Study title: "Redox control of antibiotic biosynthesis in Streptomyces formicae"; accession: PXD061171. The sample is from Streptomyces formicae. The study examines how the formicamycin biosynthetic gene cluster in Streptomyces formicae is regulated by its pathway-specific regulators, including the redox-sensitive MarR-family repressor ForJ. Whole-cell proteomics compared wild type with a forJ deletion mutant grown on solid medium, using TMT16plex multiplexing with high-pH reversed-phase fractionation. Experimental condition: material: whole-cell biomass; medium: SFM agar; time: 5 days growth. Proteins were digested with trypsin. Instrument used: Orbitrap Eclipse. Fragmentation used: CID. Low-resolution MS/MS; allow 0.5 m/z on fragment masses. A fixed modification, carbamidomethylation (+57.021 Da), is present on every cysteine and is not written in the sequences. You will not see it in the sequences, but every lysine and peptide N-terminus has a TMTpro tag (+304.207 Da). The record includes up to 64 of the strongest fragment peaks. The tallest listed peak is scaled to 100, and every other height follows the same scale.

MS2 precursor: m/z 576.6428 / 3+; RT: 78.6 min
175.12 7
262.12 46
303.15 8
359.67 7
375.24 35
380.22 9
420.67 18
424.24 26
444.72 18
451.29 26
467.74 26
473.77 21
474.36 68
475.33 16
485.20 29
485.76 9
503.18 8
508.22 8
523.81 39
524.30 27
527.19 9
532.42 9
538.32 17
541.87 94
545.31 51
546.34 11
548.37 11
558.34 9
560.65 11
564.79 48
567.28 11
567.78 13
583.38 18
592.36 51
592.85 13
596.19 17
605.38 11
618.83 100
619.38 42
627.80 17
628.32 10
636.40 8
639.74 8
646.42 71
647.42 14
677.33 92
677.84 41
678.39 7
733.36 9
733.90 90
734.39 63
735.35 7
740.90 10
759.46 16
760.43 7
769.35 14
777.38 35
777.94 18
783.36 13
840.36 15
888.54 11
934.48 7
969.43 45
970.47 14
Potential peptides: {"YADDAEITAVLSR": "99%"}
Mods: only the fixed ones; Molecular formula: C69[13C]7H123N17[15N]2O26; Explained intensity: 61%; Organism: Streptomyces formicae; Order not shown by the fragments: Y1-D4
Fragment matches:
175.12: y1
262.12: y2
375.24: y3
380.22: y7++
444.72: y8++
474.36: y4
475.33: y4 isotope
485.20: b6++
541.87: b7++
545.31: y5
546.34: y5 isotope
583.38: b8-H2O++
592.36: b8++
618.83: b9-H2O++
627.80: b9++
636.40: b3-H2O
646.42: y6
647.42: y6 isotope
677.33: b10++
733.90: b11++
759.46: y7
760.43: y7 isotope
769.35: b4
777.38: b12++
840.36: b5
888.54: y8
969.43: b6
970.47: b6 isotope